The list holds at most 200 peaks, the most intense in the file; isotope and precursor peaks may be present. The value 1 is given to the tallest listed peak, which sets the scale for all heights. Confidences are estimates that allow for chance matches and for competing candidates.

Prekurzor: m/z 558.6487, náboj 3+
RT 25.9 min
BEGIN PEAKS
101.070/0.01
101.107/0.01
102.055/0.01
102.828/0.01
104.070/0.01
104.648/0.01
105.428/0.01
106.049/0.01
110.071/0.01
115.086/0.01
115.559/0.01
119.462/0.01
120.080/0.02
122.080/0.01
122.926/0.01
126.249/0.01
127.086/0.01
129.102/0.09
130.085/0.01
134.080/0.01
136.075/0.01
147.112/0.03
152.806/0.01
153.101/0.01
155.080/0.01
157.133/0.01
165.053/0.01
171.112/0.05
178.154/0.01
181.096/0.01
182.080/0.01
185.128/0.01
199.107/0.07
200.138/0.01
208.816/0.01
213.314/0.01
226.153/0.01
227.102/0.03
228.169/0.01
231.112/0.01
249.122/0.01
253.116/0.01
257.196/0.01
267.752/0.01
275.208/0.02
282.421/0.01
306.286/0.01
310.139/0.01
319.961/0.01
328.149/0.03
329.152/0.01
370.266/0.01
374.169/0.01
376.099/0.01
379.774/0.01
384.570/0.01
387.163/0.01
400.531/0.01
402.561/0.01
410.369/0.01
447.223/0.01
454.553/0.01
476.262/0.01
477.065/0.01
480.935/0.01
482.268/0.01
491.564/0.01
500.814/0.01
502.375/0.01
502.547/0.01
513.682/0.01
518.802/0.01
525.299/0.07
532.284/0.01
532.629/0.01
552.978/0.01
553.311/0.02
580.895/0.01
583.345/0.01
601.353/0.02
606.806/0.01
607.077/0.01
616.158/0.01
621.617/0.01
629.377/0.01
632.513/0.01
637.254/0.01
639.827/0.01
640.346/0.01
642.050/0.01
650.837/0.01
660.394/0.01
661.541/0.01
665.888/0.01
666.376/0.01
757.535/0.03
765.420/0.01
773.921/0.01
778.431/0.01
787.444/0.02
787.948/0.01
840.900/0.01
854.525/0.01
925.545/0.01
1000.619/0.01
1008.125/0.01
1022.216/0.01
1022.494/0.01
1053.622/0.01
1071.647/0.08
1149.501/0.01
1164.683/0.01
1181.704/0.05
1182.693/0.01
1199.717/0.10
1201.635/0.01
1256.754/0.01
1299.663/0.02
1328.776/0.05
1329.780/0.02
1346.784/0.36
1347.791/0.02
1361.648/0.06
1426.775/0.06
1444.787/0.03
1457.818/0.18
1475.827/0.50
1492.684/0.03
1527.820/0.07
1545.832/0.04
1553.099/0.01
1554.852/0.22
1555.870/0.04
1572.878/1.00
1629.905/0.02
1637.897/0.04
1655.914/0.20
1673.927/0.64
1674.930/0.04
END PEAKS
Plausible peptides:
1. TPEFQANEVRKVKK (prob. 99%)
Share of listed intensity explained: 71%
Fragment annotation: 101.07 Imm-Q; 101.11 Imm-K; 102.06 Imm-E; 120.08 Imm-F; 129.10 y1-H2O; 130.09 y1-NH3; 147.11 y1; 171.11 a2; 181.10 b2-H2O; 199.11 b2; 227.10 internal PE; 228.17 internal KV; 257.20 y2-H2O; 275.21 y2; 310.14 b3-H2O; 328.15 b3; 329.15 b3 13C; 374.17 internal PEF; 500.81 y8++; 650.84 b11++; 757.54 y6; 778.43 y13-NH3++; 1000.62 y8; 1181.70 y10-H2O; 1182.69 y10-NH3; 1199.72 y10; 1328.78 y11-H2O; 1329.78 y11-H2O 13C; 1346.78 y11; 1347.79 y11 13C; 1457.82 y12-H2O; 1475.83 y12; 1527.82 b13; 1572.88 y13; 1673.93 parent; 1674.93 parent 13C

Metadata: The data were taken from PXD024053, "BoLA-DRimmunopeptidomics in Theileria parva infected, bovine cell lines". The sample derives from Bos taurus. Protease treatment was omitted before the peptides were measured.